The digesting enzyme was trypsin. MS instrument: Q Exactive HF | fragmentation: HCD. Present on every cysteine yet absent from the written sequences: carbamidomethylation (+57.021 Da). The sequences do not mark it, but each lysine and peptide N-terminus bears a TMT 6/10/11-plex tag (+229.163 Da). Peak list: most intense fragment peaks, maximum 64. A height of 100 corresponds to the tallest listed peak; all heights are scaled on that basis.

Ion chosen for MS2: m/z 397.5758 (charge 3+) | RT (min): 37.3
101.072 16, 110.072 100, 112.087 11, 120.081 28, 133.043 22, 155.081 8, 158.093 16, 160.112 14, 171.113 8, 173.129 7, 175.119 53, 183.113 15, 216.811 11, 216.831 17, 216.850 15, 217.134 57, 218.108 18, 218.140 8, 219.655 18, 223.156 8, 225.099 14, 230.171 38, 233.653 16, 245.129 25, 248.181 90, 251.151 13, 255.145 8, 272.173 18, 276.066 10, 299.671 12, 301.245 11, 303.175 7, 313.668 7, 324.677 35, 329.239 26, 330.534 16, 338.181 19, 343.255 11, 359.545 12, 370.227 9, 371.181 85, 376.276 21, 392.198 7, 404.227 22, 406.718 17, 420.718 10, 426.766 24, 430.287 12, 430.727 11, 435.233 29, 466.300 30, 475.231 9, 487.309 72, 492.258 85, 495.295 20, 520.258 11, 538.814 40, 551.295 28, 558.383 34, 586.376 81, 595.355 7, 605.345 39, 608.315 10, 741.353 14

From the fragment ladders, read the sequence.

The precursor ion at m/z 397.5758 carries charge 3+, so its neutral mass is 1189.706 Da.

y series from the C-terminal end, starting value H2O + H+ (19.018):
y1 175.119: +156.101 = R
y2 338.181: +163.062 = Y
y3 435.233: +97.052 = P
y4 492.258: +57.025 = G
y5 605.345: +113.087 = L/I
What remains between the final y ion and the whole peptide (MH+)? 585.37 = a gap, not read here

We read the b series from the N-terminus, starting from a proton (1.007):
b1 343.255: +342.248 = L/I with the terminal +229.16
b2 430.287: +87.032 = S
b3 487.309: +57.022 = G
b4 586.376: +99.067 = V

ISGVIGPYR is the matched peptide, and its calculated mass is 1189.702 Da. Caveat: nothing in these steps tells L from I.

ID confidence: 99%
Fragment annotation: Imm-R-NH3 112.087 | y(1)-NH3 158.093 | y(1) 175.119 | cleaved tag 230.171 | y(5) 2+ 303.175 | y(2) 338.181 | b(1) 343.255 | b(2) 430.287 | y(3) 435.233 | y(4)-NH3 475.231 | b(3) 487.309 | y(4) 492.258 | a(4) 558.383 | b(4) 586.376 | y(5) 605.345